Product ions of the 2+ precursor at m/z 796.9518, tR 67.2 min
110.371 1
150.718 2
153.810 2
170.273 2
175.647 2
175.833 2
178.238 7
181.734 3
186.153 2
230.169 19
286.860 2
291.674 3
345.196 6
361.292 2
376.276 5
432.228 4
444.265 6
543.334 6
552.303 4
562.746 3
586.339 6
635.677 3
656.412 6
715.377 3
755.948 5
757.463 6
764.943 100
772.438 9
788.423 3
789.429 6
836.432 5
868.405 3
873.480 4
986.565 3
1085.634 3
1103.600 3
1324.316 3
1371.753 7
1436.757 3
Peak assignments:
mz,ion
376.276,y1 +K[+229.1629]
836.432,y5
345.196,b1 +[+229.1629]-D
444.265,b2 +V
543.334,b3 +V
656.412,b4 +L
757.463,b5 +T
772.438,y5-CH4SO
873.480,y6-CH4SO
986.565,y7-CH4SO
1085.634,y8-CH4SO
788.423,prec-NH3^2
230.169,cleaved tag
Sequence: [+229.1629]-DVVLTPEM[+15.9949]SK[+229.1629] - firm
Modified residues: a TMT 6/10/11-plex tag on the N-terminus, oxidation on M8 and a TMT 6/10/11-plex tag on K10
Formula: C64[13C]8H123N13[15N]2O22S
Calculated mass: 1591.8897 Da
Intensity explained: 31%
Backbone bonds with an ion: 6 of 9
Taxon: Felis catus
Order taken from the database: P6-S9

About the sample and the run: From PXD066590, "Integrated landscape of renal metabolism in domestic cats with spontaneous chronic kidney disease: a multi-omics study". Sample source (organism): Felis catus. The sample: material: kidney cortex. Enzymatic digestion was performed using trypsin. Data acquired on Orbitrap Fusion Lumos.